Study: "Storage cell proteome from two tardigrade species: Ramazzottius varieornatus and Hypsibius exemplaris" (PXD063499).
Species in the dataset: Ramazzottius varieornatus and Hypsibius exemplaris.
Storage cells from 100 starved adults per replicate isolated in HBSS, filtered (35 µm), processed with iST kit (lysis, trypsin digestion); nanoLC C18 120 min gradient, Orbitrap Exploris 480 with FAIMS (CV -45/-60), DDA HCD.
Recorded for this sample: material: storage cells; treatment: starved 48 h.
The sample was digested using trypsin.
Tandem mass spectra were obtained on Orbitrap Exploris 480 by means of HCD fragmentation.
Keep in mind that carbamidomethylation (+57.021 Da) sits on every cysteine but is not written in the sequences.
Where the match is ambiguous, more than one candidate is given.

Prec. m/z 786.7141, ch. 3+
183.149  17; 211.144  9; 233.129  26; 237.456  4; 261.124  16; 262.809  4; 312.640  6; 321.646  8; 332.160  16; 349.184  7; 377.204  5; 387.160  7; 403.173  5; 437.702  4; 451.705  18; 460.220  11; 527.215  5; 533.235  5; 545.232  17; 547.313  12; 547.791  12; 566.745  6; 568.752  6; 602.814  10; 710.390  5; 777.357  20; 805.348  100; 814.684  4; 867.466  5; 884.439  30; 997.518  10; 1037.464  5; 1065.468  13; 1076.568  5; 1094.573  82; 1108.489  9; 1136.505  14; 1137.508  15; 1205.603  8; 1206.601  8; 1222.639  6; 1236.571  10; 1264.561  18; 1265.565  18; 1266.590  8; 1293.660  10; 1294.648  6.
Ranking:
- RDDGTPYPYAQPISSYGLTEK, 0.99
Mods: none | Precursor mass error: +1.2 ppm | Bonds covered: 12 of 20 | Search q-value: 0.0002 | Source protein: Alpha-galactosidase (RvY_10229-1, A0A1D1VJV5) | Organism: Ramazzottius varieornatus | Neutral mass: 2357.120 Da
Labelled peaks:
805.348	b(7)
1094.573	y(10)
884.439	y(8)
233.129	int. PY-28
777.357	a(7)
451.705	b(8)^2
1265.565	b(11)+i
1264.561	b(11)
545.232	b(5)
183.149	int. PI-28
332.160	int. PYA
261.124	int. PY
1137.508	b(10)+i
1136.505	b(10)
1065.468	b(9)
547.313	y(5)
547.791	y(10)^2
460.220	int. PYAQ
1236.571	a(11)
1293.660	y(12)
997.518	y(9)
602.814	y(11)-18^2
211.144	int. PI
1206.601	y(11)-17+i
321.646	b(6)^2
1205.603	y(11)-17
387.160	b(3)
568.752	b(10)^2
1222.639	y(11)
312.640	b(6)-18^2
533.235	b(9)^2
403.173	b(7)^2
527.215	b(5)-18
377.204	y(3)
1076.568	y(10)-18
1037.464	a(9)